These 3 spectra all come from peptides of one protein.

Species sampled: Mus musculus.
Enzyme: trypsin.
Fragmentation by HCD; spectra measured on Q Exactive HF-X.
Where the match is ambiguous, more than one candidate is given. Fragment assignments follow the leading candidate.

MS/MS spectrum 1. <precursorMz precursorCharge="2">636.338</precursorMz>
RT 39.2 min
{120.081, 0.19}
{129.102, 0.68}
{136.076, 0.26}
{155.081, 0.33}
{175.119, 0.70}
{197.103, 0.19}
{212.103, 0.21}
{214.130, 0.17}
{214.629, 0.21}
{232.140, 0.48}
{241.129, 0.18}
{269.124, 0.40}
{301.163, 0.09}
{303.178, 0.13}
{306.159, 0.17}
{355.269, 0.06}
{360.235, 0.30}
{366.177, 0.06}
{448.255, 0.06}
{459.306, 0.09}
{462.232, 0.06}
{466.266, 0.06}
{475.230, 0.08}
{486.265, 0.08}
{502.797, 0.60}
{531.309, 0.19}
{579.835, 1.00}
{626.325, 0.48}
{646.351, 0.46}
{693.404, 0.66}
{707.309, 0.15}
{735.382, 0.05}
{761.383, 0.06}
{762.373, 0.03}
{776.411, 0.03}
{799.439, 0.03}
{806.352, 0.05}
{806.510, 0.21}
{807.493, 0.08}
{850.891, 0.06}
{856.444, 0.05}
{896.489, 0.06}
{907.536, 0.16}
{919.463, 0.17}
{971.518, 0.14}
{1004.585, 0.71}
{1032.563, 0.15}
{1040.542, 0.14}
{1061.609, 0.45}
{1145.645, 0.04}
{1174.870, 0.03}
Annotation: 175.119 (y1 +R) | 232.140 (y2 +G) | 462.232 (y4 +TE) | 646.351 (y6 +LA) | 761.383 (y7 +D) | 971.518 (y9 +PL) | 486.265 (y9^2) | 214.130 (b2 +GR) | 301.163 (b3 +S) | 626.325 (b6 +PLD) | 1040.542 (b10) | 856.444 (y8-H2O) | 197.103 (b2-NH3)
Potential peptides: {"GRSPLDLATEGR": 0.99}

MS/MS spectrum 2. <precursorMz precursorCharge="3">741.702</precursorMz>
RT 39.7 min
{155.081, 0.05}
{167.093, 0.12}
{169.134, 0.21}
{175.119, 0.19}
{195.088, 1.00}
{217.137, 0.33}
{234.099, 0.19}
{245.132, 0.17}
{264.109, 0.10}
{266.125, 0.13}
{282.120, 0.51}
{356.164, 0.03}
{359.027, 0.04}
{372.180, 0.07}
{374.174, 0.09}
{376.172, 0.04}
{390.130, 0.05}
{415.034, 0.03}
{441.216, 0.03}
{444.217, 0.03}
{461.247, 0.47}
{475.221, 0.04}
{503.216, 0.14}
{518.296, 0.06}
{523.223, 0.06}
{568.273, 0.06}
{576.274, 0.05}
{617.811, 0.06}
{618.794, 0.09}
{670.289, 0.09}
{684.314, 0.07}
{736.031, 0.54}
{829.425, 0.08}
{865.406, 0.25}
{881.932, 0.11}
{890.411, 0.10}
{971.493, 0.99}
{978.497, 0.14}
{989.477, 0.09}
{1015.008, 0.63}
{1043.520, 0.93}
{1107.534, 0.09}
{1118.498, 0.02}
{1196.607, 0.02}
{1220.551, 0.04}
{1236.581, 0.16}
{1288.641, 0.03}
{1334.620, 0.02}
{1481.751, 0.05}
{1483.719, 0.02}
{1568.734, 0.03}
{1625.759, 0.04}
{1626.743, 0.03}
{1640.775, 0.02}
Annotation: 175.119 (y1 +R) | 461.247 (y4 +QGT) | 576.274 (y5 +D) | 890.411 (y7 +QW) | 989.477 (y8 +V) | 971.493 (y17^2) | 1015.008 (y18^2 +S) | 1043.520 (y19^2 +G) | 195.088 (b2 +HG) | 282.120 (b3 +S) | 568.273 (b11^2) | 617.811 (b12^2 +V) | 881.932 (b16^2) | 444.217 (y4-NH3) | 264.109 (b3-H2O) | 167.093 (a2) | 736.031 (parent-NH3^3)
Potential peptides: {"HGSPSTPDRTVVVQWDQGTR": 0.99}
Probably co-isolated: LMEEIMSEKENK (2+), giving 245.132 (b2) | 374.174 (b3) | 503.216 (b4) | 518.296 (y4) | 865.406 (y7) | 978.497 (y8) | 1107.534 (y9) | 1220.551 (b10) | 1236.581 (y10)

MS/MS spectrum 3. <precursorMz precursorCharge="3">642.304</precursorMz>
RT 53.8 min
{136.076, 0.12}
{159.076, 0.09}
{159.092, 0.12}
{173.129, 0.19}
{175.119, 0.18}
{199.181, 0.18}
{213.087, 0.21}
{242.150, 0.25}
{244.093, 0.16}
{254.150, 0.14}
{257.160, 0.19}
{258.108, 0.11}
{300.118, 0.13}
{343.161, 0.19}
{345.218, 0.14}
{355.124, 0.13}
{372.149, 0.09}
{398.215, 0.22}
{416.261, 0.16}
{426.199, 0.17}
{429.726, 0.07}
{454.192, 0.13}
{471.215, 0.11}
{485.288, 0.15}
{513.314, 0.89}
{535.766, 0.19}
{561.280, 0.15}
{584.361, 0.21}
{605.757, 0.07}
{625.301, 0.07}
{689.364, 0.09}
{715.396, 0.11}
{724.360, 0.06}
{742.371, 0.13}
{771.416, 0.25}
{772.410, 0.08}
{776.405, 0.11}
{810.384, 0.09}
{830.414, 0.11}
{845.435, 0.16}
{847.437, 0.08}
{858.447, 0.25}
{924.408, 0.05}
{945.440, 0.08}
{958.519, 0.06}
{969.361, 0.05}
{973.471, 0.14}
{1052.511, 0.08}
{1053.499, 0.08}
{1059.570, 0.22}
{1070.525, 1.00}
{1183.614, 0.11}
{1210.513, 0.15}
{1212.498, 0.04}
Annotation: 175.119 (y1 +R) | 345.218 (y3 +LG) | 416.261 (y4 +A) | 513.314 (y5 +P) | 257.160 (y5^2) | 584.361 (y6 +A) | 715.396 (y7 +M) | 830.414 (y8 +D) | 945.440 (y9 +D) | 242.150 (b2 +LQ) | 1210.513 (b11) | 605.757 (b11^2) | 159.092 (imm. W)
Potential peptides: {"LQAGHGEWTDDMAPALGR": 0.99}
Probably co-isolated: ASIQENVLPDSPLYHNK (3+), giving 159.076 (b2) | 398.215 (y3) | 561.280 (y4) | 742.371 (b7) | 771.416 (y6) | 858.447 (y7) | 973.471 (y8) | 1070.525 (y9) | 1183.614 (y10)

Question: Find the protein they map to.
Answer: E3 ubiquitin-protein ligase MIB2 (Mib2, Q8R516).

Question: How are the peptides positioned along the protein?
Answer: HGSPSTPDRTVVVQWDQGTR (42-61), LQAGHGEWTDDMAPALGR (346-363), GRSPLDLATEGR (786-797).

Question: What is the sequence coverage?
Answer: They account for 50 of the protein's 973 residues (5%).